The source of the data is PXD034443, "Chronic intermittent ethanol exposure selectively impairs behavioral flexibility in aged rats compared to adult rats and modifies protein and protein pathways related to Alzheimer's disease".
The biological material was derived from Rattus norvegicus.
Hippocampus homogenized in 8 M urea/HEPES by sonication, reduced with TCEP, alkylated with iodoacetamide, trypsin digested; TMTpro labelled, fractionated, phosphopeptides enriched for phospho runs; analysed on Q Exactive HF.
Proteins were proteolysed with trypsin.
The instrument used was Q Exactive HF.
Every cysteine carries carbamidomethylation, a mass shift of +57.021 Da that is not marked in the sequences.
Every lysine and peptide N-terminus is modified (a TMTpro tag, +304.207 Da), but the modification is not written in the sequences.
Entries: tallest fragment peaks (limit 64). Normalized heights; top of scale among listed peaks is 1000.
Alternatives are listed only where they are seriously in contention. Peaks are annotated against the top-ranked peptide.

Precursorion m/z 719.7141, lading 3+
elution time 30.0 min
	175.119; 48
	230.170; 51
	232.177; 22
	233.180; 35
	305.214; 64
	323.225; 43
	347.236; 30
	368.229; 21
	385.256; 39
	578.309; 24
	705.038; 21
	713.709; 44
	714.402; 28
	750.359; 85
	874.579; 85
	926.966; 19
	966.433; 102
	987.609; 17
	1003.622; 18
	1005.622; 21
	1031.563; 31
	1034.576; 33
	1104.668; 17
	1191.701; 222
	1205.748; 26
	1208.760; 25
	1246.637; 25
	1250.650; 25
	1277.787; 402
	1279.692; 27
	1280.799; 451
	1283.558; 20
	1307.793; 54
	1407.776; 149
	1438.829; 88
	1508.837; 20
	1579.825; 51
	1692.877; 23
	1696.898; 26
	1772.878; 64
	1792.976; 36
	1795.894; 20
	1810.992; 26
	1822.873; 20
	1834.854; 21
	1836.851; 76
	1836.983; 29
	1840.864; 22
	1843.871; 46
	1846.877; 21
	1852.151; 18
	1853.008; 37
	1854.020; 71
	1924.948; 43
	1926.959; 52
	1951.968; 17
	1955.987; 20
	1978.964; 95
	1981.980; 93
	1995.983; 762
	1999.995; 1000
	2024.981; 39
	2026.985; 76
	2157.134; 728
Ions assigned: y1 (175.119); intact tag (305.214); y3-NH3 (368.229); y3 (385.256); b3 (578.309); p-H2O^3 (713.709); b5 (750.359); y5 (874.579); b7 (966.433); y6 (1003.622); y7 (1104.668); y8 (1191.701); b10 (1283.558); y10 (1407.776); y12 (1579.825); b12 (1772.878); y14 (1795.894); p (2157.134)
Possible peptides:
#1 GSEGDTDSTEGKPIR, very strong
Modified residues: only the fixed ones
Bonds covered: 9 of 14
Order taken from the database: S2-E3, G4-D5, T6-D7, G11-K12, P13-I14